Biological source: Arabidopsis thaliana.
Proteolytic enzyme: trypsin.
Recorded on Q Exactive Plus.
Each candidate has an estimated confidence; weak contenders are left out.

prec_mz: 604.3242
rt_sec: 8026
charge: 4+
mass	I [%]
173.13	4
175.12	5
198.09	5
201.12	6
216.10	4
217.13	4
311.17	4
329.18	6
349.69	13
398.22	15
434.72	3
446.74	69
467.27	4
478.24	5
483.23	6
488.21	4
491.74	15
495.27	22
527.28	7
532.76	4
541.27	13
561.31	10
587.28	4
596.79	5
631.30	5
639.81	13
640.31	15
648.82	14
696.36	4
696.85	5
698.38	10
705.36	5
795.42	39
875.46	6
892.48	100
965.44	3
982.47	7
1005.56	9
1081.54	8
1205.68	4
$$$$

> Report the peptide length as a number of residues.
Its length is 21 residues.

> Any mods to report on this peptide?
No modifications to list.

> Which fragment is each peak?
y1+ 175.12 | y4+ 561.31 | y5+ 698.38 | y5++ 349.69 | y6+ 795.42 | y6++ 398.22 | y7+ 892.48 | y7++ 446.74 | y8+ 1005.56 | y10+ 1205.68 | b5+ 495.27 | b8++ 434.72 | b9+ 982.47 | b9++ 491.74 | b10+ 1081.54 | b10++ 541.27 | b12++ 648.82 | b13++ 705.36 | y7-NH3+ 875.46 | b5-NH3+ 478.24 | b9-NH3+ 965.44 | b9-NH3++ 483.23 | b10-NH3++ 532.76 | b11-NH3++ 596.79 | b12-H2O++ 639.81 | b13-H2O++ 696.36 | b13-NH3++ 696.85 | a5+ 467.27 | int(SL-CO) 173.13 | int(QS-H2O) 198.09 | int(SL) 201.12 | int(QS) 216.10 | int(QSL-H2O) 311.17 | int(QSL) 329.18 | int(PFEN) 488.21 | int(PFENV) 587.28 | b12-H2O++ isotope 640.31

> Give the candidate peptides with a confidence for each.
KASAHPFENVQSLLPPHSWLR
ID confidence: 99%

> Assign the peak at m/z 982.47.
mz=982.47; ion=b9+; description=the first 9 residues (KASAHPFEN), charge 1+

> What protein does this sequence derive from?
Clustered mitochondria protein (FMT, F4J5S1), residues 359 to 379; it is shared, with other genes numbering 5.

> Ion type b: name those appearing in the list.
b5, b8, b9, b10, b12 and b13.

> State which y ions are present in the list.
y1, y4, y5, y6, y7, y8 and y10.